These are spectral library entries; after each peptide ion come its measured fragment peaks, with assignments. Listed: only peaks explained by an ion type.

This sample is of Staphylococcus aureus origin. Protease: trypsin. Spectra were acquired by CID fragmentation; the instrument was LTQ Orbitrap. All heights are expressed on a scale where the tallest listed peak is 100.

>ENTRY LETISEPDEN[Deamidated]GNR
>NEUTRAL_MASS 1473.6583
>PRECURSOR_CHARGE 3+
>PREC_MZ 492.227
m/z;I(rel);annotation
213.087;2;int PD
243.134;3;b_2
286.625;2;y_5-H2O^2
295.630;4;y_5^2
342.130;6;int EPD
344.182;2;b_3
346.184;1;y_3
392.665;18;y_7-H2O^2
401.670;100;y_7^2
429.271;2;a_4
439.256;4;b_4-H2O
457.187;3;y_8-H2O^2
457.266;12;b_4
461.210;20;y_4
466.191;9;y_8^2
471.169;1;int EPDE
500.702;4;y_9-H2O^2
509.708;14;y_9^2
526.287;4;b_5-H2O
544.298;6;b_5
590.254;7;y_5
616.775;4;y_11^2
655.331;19;b_6-H2O
673.341;33;b_6
705.279;2;y_6
784.322;2;y_7-H2O
802.333;3;y_7
885.420;4;b_8
Estimated confidence: secure